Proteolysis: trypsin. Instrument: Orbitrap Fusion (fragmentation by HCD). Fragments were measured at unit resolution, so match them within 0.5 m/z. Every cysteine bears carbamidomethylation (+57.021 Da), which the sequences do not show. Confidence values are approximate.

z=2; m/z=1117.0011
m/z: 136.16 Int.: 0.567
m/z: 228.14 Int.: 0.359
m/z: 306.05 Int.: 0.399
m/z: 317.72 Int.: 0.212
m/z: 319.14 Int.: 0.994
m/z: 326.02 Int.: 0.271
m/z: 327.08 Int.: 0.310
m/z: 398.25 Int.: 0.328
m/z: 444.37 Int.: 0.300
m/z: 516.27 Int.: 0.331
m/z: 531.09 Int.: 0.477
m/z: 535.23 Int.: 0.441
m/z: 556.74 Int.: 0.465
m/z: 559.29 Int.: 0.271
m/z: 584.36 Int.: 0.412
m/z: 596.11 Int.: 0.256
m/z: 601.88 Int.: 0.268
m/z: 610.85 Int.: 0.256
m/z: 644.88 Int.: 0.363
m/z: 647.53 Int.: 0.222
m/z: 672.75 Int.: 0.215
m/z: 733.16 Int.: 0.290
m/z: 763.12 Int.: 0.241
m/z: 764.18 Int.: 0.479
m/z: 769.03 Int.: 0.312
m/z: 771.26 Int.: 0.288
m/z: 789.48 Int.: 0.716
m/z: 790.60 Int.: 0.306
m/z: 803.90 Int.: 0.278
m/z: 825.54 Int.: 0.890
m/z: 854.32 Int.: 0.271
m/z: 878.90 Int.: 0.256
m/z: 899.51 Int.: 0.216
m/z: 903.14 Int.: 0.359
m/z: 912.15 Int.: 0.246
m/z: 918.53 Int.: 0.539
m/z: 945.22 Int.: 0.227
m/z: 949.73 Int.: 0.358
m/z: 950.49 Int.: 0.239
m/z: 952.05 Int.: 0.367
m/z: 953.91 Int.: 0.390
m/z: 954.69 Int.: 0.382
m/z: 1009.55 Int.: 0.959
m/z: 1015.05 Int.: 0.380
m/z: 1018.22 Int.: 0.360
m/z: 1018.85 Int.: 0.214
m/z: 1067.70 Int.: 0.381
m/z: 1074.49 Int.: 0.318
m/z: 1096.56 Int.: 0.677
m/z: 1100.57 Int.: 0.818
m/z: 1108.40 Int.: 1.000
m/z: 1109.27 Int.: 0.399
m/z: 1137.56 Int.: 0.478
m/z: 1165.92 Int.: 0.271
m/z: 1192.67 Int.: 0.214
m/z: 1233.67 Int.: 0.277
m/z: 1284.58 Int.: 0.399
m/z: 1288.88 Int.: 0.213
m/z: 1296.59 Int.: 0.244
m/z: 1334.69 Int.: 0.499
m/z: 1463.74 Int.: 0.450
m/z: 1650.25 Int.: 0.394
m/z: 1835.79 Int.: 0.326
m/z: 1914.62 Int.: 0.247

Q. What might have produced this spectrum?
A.
1. VVQAWGEETHFGNQDTDGSR (confident)

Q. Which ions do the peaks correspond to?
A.
319.14	y3
327.08	b3
398.25	b4
535.23	y5
584.36	b5
825.54	y15++
899.51	b8
918.53	y16++
945.22	y17-H2O++
953.91	y17++
1018.22	y18++
1067.70	y19++
1096.56	y10
1108.40	p-H2O++
1137.56	b10
1233.67	y11
1284.58	b11
1334.69	y12
1463.74	y13
1835.79	y16
1914.62	b17

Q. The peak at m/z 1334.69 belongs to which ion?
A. mz=1334.69; ion=y12; description=the last 12 residues (THFGNQDTDGSR), charge 1+

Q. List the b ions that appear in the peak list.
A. b3, b4, b5, b8, b10, b11 and b17.

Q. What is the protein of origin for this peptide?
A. Xanthine dehydrogenase family protein molybdopterin-binding subunit (KEC54_26000, A0AAX3WDQ1), residues 122 to 141; it is shared, with other genes numbering 2.

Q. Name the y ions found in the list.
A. y3, y5, y10, y11, y12, y13, y15, y16, y17, y18 and y19.